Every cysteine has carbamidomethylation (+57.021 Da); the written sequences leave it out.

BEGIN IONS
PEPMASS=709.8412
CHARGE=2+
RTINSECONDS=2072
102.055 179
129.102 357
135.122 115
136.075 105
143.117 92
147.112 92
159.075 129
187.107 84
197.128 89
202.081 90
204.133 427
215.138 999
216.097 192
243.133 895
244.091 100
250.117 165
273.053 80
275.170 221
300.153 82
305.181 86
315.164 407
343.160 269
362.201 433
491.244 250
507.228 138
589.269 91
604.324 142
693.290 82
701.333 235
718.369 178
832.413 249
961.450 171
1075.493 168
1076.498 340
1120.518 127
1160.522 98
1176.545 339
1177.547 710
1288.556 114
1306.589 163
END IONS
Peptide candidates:
#1 IETNENNLESAKG (almost certain, 99%)
Mods: none
Chemical formula: C57H95N17O25
Calculated mass: 1417.6685 Da
Precursor mass error: -0.5 ppm
Bonds covered: 10 of 12
From protein: Cytoskeleton-associated protein 4 (CKAP4, Q07065)
Position in protein: 567-579
Observed mass: 1417.668 Da
Marked peaks: {"imm E": 102.055, "int SA": 159.075, "y2-NH3": 187.107, "y2": 204.133, "a2": 215.138, "int TN": 216.097, "b2": 243.133, "int NE": 244.091, "y3": 275.170, "y4": 362.201, "y5": 491.244, "y6": 604.324, "y7": 718.369, "y8": 832.413, "y9": 961.450, "y10": 1075.493, "y11": 1176.545, "y12-NH3": 1288.556}

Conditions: The sample derives from Homo sapiens. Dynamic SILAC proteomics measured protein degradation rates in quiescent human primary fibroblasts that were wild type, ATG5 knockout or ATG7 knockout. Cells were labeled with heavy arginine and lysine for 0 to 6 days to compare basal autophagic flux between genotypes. Conditions of this sample: strain: HCA2-hTert; material: primary fibroblasts; genotype: ATG7 knockout; treatment: heavy SILAC labeling (13C6 Arg, 13C6 Lys); time: 4 days of labeling; medium: SILAC MEM with 15% dialyzed FBS; setting: confluent quiescent culture. Fragmentation technique: HCD.